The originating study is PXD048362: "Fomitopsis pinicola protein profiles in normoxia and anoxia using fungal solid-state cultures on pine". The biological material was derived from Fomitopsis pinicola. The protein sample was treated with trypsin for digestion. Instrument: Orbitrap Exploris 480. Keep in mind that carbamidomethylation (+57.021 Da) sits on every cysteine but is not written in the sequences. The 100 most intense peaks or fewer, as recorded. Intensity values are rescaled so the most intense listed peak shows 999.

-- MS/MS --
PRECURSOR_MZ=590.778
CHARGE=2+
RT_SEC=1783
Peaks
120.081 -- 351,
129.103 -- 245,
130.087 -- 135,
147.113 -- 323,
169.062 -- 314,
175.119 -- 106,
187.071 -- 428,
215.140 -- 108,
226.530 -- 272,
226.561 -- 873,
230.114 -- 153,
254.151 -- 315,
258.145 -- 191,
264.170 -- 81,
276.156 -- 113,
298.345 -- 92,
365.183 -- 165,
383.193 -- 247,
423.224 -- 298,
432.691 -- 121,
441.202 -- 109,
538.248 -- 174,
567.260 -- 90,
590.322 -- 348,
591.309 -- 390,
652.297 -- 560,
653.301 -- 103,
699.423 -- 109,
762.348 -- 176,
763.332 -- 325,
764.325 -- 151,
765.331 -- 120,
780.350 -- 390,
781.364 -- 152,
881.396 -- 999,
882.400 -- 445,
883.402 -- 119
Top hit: EGITQNDFEK
Match probability: 99%
Mods: none; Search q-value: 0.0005; From protein: Fe2OG dioxygenase domain-containing protein (FOMPIDRAFT_1111223, S8FWI8); Residues: 315-324; Precursor neutral mass: 1179.541 Da; Order not fixed by the main ion series: E1-G2
Peaks accounted for:
147.113 y1
276.156 y2
423.224 y3
538.248 y4
652.297 y5
780.350 y6
881.396 y7
441.202 y7²⁺
187.071 b2
129.103 y1-H2O
130.087 y1-NH3
258.145 y2-H2O
762.348 y6-H2O
763.332 y6-NH3
432.691 y7-NH3²⁺
169.062 b2-H2O
383.193 b4-H2O
215.140 internal IT
230.114 internal TQ
120.081 F immonium
653.301 y5 isotope
882.400 y7 isotope
883.402 y7 2nd isotope